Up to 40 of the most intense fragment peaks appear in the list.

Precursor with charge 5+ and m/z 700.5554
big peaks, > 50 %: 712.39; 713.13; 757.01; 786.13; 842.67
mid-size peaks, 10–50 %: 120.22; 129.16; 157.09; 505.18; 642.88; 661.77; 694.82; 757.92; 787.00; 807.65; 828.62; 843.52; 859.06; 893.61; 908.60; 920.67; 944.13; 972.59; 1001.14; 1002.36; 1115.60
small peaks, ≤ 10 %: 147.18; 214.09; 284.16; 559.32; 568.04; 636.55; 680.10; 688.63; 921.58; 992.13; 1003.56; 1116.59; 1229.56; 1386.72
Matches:
1. LRAARPDIQISSDFIVGFPGETTEDFEKTMK (90%)
PTMs: none
Theoretical neutral mass: 3497.7501 Da
Error: -2.7 ppm
Share of listed intensity explained: 51%
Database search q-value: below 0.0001
Neutral mass: 3497.741 Da
Matched peaks:
786.13,b14++
757.01,y13++
712.39,b13++
842.67,b15++
893.61,b8+
859.06,y15++
920.67,b17++
908.60,y16++
120.22,Imm-F
129.16,y1-H2O+
636.55,y5+
568.04,b10++
1229.56,y10+
147.18,y1+
680.10,y11++

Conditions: Proteolysis: trypsin. Instrument = Orbitrap Fusion; fragmentation = HCD. MS2 resolution: low (0.5 m/z tolerance).